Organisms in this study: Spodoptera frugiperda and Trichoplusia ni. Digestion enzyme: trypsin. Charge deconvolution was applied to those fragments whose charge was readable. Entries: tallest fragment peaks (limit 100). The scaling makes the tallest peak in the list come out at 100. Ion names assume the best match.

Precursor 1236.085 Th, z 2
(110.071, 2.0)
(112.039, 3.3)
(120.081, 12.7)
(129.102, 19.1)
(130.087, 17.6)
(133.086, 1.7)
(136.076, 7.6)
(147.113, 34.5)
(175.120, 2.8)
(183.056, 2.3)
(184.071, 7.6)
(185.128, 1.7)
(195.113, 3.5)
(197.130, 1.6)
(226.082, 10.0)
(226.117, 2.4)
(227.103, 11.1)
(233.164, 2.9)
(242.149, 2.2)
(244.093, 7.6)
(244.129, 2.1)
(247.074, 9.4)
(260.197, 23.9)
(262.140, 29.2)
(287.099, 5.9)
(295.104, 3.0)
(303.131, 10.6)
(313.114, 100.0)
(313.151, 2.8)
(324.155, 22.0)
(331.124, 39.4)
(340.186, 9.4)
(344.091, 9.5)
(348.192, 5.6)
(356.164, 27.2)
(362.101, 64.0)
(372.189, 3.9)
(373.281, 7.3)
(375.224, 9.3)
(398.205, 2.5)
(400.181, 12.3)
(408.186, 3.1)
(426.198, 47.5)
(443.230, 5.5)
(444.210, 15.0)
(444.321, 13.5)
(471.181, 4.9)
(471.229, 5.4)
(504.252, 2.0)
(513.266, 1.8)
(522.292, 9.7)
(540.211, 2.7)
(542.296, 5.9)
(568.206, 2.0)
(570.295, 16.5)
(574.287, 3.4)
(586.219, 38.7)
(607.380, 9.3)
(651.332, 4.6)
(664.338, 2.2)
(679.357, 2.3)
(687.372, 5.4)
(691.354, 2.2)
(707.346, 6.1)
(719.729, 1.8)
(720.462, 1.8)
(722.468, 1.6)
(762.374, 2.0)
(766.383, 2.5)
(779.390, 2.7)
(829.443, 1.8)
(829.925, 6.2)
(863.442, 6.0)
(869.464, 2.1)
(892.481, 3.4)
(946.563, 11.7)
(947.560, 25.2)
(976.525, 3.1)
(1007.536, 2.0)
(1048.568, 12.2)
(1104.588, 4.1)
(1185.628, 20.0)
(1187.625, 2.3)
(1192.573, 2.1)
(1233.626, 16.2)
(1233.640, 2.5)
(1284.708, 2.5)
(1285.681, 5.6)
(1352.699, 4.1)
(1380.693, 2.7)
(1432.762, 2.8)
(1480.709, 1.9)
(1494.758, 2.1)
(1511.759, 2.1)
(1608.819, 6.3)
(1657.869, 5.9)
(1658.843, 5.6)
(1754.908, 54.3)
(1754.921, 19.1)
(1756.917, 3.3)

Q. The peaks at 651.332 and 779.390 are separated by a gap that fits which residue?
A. The difference is 128.058, which corresponds to glutamine (Q), residue mass 128.059.

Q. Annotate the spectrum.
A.
147.113  y1 +K
262.140  y2 +D
375.224  y3 +I
522.292  y4 +F
651.332  y5 +E
779.390  y6 +Q
892.481  y7 +I
1048.568  y9 +GV
1185.628  y10 +H
1284.708  y11 +V
1657.869  y14 +PEF
829.443  y14++
1754.908  y15 +P
112.039  b1 +(-17.03)-Q
356.164  b3 +IM
586.219  b5 +DD
129.102  y1-H2O
130.087  y1-NH3
244.129  y2-H2O
762.374  y6-NH3
568.206  b5-H2O
197.130  a2
324.155  PPE internal
362.101  MDD internal
570.295  PPEFV internal
110.071  immonium H
120.081  immonium F

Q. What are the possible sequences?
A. {"(-17.03)-QIMDDMPPEFVHGVIQEFIDK": "99%"}

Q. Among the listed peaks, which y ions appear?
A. y1, y2, y3, y4, y5, y6, y7, y9, y10, y11, y14 and y15.

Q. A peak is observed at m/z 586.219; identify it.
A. It is b5 at m/z 586.219: the first 5 residues (QIMDD), charge 1+.

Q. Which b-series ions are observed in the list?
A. b1, b3 and b5.

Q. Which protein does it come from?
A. SFRICE_013970 (SFRICE_013970, A0A2H1V4K5, Spodoptera frugiperda), residues 2044 to 2064 (not unique: other genes encoding it, 1).